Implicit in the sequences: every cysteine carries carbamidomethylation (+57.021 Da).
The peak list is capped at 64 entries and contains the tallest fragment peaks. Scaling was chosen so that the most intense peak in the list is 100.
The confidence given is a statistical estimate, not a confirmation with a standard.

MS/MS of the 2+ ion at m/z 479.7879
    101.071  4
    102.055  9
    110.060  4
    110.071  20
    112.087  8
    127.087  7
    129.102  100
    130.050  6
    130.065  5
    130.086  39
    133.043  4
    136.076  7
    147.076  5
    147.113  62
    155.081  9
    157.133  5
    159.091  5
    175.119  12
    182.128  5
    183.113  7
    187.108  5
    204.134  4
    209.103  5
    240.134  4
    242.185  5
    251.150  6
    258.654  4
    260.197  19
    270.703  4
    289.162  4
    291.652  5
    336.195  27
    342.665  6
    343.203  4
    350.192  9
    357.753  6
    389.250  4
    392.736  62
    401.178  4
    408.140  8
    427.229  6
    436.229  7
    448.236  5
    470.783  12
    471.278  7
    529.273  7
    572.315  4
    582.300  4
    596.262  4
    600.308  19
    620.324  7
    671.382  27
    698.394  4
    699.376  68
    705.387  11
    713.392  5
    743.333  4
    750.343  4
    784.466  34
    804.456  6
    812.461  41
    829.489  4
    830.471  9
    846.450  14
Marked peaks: 147.113: y1 | 260.197: y2 | 357.753: y6 2+ | 130.050: b1 | 401.178: b3 | 529.273: b4 | 600.308: b5 | 699.376: b6 | 350.192: b6 2+ | 812.461: b7 | 129.102: y1-H2O | 130.086: y1-NH3 | 242.185: y2-H2O | 582.300: b5-H2O | 291.652: b5-H2O 2+ | 102.055: a1 | 572.315: a5 | 671.382: a6 | 784.466: a7 | 470.783: precursor-H2O 2+ | 471.278: precursor-NH3 2+ | 112.087: immonium R-NH3
Proposed sequence: [+42.0106]-SDRKAVIK
Confidence: confident
Also possible: none
Theoretical neutral mass: 957.5607 Da
Intensity explained: 60%
Cleavages seen: 7 of 7
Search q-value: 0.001
Measured neutral mass: 957.561 Da
Stretches of unproven order: none

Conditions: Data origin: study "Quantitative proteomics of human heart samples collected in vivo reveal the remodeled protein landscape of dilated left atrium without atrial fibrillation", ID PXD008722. Organism of origin: Homo sapiens. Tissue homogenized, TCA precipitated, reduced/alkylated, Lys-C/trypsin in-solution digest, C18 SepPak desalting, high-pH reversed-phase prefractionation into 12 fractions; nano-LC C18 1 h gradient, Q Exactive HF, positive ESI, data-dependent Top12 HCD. Protein digestion was performed with trypsin. How were the ions fragmented? By HCD.